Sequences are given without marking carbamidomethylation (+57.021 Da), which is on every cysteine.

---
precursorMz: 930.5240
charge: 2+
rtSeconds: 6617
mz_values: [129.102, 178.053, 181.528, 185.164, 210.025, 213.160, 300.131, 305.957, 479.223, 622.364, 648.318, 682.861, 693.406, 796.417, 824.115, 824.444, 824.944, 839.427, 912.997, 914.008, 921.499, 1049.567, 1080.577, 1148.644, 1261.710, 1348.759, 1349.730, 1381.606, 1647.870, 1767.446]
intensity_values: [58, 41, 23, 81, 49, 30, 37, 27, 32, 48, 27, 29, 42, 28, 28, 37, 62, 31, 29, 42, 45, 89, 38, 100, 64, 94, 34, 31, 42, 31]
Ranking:
* VIGNQSLVNELAFTARK: 90%
Modifications: none
Molecular formula: C82H138N24O25
Matched intensity: 61%
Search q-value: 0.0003
Residues the ladder does not order: V1-I2, G3-Q5, N9-L11, F13-K17
Matched peaks: {"y10": 1148.644, "y12": 1348.759, "y9": 1049.567, "a2": 185.164, "y11": 1261.710, "y15 2+ M+1": 824.944, "y1-H2O": 129.102, "y5": 622.364, "parent-H2O 2+": 921.499, "y15": 1647.870, "y6": 693.406, "y15 2+": 824.444, "internal GNQ": 300.131, "b2": 213.160}

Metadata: Species listed for the study: Homo sapiens and Mus musculus. Protease used: trypsin. Run on Q Exactive.